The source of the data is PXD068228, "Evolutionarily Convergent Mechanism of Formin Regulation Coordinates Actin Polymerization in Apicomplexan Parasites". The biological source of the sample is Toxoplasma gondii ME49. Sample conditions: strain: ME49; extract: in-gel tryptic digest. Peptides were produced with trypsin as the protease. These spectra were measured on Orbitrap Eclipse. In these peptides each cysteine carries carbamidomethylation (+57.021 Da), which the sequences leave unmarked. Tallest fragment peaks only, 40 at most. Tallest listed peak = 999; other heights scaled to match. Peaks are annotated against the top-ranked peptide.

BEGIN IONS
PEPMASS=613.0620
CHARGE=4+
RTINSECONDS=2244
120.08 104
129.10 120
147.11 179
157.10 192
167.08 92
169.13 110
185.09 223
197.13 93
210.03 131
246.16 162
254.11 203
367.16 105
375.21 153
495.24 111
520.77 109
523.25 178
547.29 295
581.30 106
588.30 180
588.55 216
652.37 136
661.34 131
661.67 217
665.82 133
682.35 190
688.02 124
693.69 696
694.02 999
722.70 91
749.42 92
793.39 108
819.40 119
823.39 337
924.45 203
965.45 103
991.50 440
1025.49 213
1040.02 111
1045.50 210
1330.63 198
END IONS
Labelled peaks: 120.08 is imm F, 129.10 is y1-H2O, 147.11 is y1, 157.10 is internal PS-CO, 167.08 is internal PS-H2O, 169.13 is a2, 185.09 is internal PS, 197.13 is b2, 523.25 is y9 2+, 547.29 is b6-H2O, 581.30 is y5, 588.30 is y22 4+, 588.55 is y22 4+ isotope, 652.37 is internal PTPK[Trimethyl]AD, 661.34 is y18 3+, 661.67 is y18 3+ isotope, 665.82 is y12 2+, 682.35 is y6, 693.69 is y19 3+, 694.02 is y19 3+ isotope, 722.70 is y20 3+, 819.40 is y7, 991.50 is y18 2+, 1040.02 is y19 2+, 1045.50 is y9, 1330.63 is y12
Proposed sequence: VPSSPPTPK[Trimethyl]ADPSTPEHTSAFEK (0.35)
Measured neutral mass: 2448.219 Da